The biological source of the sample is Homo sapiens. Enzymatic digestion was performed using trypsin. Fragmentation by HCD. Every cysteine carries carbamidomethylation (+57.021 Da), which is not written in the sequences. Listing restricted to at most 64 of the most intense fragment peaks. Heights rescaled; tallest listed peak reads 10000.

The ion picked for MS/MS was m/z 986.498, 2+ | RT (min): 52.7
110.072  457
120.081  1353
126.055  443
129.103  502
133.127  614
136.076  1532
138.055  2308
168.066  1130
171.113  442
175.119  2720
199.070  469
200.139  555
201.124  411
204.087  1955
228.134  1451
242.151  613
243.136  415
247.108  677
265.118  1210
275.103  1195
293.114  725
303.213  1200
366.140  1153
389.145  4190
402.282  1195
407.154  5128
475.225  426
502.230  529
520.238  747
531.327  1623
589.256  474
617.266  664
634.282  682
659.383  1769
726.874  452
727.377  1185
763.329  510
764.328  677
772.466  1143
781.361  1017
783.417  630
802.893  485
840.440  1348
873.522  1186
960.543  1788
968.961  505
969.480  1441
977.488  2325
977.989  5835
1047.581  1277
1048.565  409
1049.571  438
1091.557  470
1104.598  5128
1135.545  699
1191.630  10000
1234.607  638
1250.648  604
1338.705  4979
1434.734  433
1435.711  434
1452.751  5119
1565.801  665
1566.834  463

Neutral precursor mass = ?
Multiplying (m/z − 1.00728) by 2 gives a neutral mass of 1970.981 Da.

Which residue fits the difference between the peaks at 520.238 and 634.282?
The gap comes to 114.044. The residue that fits is asparagine (N), residue mass 114.043.

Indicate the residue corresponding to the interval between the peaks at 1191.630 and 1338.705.
The gap is 147.075, which matches phenylalanine (F), residue mass 147.068.

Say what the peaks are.
y11	1191.630
precursor-NH3++	977.989
b3	407.154
y10	1104.598
y13	1452.751
y12	1338.705
b3-H2O	389.145
y1	175.119
precursor-H2O++	977.488
y8	960.543
y5	659.383
y4	531.327
immonium Y	136.076
int. NL	228.134
immonium F	120.081
y15++	840.440
y9	1047.581
a2	265.118
y2	303.213
b2-H2O	275.103
y3	402.282
y7	873.522
y6	772.466
b6	781.361
b4	520.238
b2	293.114
b5	634.282
b6-NH3	764.328
b5-NH3	617.266
y14++	783.417
int. IQ	242.151
int. NL-CO	200.139
b4-H2O	502.230
b6-H2O	763.329
y13++	726.874
y13-NH3	1435.711
y13-H2O	1434.734

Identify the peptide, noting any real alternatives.
EYNLNFSGSSTIQEVKR (confidence 99%)

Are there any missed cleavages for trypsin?
n = 1; after K16.

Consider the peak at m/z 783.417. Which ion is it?
m/z 783.417 is labelled y14++, which refers to the last 14 residues (LNFSGSSTIQEVKR), charge 2+.

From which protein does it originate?
FAS-associated factor 1 (FAF1, Q9UNN5), residues 206 to 222.

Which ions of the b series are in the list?
b2, b3, b4, b5 and b6.